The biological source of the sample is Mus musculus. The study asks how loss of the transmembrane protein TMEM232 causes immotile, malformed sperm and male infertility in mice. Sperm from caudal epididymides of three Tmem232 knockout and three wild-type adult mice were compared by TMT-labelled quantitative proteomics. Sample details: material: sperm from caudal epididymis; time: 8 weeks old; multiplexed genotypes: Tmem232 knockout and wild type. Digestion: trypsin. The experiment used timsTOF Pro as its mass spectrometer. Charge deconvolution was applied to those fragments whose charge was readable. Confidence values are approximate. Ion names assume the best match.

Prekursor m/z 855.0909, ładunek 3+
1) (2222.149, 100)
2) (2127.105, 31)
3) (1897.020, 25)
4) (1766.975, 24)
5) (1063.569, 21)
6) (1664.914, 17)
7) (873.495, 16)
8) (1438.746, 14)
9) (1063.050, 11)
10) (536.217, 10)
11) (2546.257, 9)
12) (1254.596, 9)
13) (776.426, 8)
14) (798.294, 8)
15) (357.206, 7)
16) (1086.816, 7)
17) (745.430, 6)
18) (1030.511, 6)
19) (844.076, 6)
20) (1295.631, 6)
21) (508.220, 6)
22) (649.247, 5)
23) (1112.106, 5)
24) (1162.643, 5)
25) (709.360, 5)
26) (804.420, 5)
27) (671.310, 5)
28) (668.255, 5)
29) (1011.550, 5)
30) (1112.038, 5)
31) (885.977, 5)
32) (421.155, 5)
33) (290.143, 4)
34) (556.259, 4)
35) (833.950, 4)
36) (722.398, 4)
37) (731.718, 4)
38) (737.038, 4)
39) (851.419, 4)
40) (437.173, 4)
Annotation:
* 745.43 = y7+
* 873.50 = y8+
* 1438.75 = y14+
* 776.43 = y15++
* 1664.91 = y16+
* 1897.02 = y18+
* 1063.05 = y20++
* 2222.15 = y21+
* 536.22 = b5+
* 798.29 = b7+
* 421.16 = b4-H2O+
* 649.25 = b6-H2O+
* 508.22 = a5+
Peptide: C(pyrocam)PTPPMMTLISVGGQHQGVFGLPR
Reliability: 35%
Alternative assignments: none of these (65%)